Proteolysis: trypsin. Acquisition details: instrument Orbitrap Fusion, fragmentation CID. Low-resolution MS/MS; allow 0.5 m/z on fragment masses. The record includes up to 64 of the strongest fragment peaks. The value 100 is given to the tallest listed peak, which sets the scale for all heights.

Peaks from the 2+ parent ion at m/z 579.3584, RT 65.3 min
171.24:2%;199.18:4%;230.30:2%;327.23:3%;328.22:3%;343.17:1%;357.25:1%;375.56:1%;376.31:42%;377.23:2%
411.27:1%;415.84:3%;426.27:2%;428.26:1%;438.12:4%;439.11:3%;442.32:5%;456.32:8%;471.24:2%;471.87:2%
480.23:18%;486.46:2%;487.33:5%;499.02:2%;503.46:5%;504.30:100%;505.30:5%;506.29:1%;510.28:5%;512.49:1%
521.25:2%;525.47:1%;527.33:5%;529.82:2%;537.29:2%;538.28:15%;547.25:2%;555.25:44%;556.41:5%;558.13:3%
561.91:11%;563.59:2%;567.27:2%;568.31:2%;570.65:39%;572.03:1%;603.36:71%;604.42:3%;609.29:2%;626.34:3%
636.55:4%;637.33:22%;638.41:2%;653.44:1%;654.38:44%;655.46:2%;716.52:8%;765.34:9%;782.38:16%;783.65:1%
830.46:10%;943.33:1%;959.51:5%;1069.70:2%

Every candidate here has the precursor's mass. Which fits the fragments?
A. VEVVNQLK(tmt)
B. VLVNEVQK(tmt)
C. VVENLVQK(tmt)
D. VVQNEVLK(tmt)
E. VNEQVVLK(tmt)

Answer: C
Series b and y, matched ions: 6 for A, 8 for B, 15 for C, 9 for D and 6 for E.

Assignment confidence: 0.99
Assigned peaks: a2+ at 171.24, b2+ at 199.18, y1+ at 376.31, y1+ isotope at 377.23, y5++ at 415.84, b4+ at 442.32, y6-H2O++ at 471.24, y6++ at 480.23, y2-NH3+ at 487.33, y2+ at 504.30, y2+ isotope at 505.30, a5+ at 527.33, y7++ at 529.82, b5-H2O+ at 537.29, b5-NH3+ at 538.28, b5+ at 555.25, b5+ isotope at 556.41, precursor-H2O++ at 570.65, y3+ at 603.36, y3+ isotope at 604.42, a6+ at 626.34, b6-NH3+ at 637.33, b6-NH3+ isotope at 638.41, b6+ at 654.38, b6+ isotope at 655.46, y4+ at 716.52, b7-NH3+ at 765.34, b7+ at 782.38, y5+ at 830.46, y6+ at 959.51